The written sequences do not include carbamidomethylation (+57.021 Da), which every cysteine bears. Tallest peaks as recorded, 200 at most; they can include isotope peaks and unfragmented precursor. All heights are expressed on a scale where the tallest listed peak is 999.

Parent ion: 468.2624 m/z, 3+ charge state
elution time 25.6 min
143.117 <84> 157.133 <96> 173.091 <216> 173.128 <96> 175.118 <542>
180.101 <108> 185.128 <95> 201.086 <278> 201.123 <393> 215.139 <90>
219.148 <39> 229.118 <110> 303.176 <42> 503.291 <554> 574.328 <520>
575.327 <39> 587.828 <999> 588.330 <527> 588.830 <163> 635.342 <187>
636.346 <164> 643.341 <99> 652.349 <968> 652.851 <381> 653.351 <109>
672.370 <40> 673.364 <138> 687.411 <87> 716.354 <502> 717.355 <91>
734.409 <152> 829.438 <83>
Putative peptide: VQ[Deamidated]TRTQ[Deamidated]IASLQR (almost certain)
Modifications: deamidation on Q2 and deamidation on Q6
Elemental formula: C58H103N19O21
Theoretical neutral mass: 1401.7576 Da
Precursor error: +5.5 ppm
Matched intensity: 80%
Cleavages seen: 7 of 11
Fragment ions:
internal IA-CO: 157.133
y1: 175.118
internal IA: 185.128
a2: 201.123
b2: 229.118
y2: 303.176
y4: 503.291
y5: 574.328
y5 isotope: 575.327
y10 2+: 587.828
y10 2+ isotope: 588.330
y10 2+ 2nd isotope: 588.830
y11-H2O 2+: 643.341
y11 2+: 652.349
y11 2+ isotope: 652.851
y11 2+ 2nd isotope: 653.351
y6: 687.411
b6: 716.354
b6 isotope: 717.355
b7: 829.438

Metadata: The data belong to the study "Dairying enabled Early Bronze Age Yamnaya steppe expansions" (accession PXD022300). Sample details: organism: Homo sapiens; material: dental calculus (ancient). Protease used: trypsin. The instrument in this experiment was Q Exactive HF.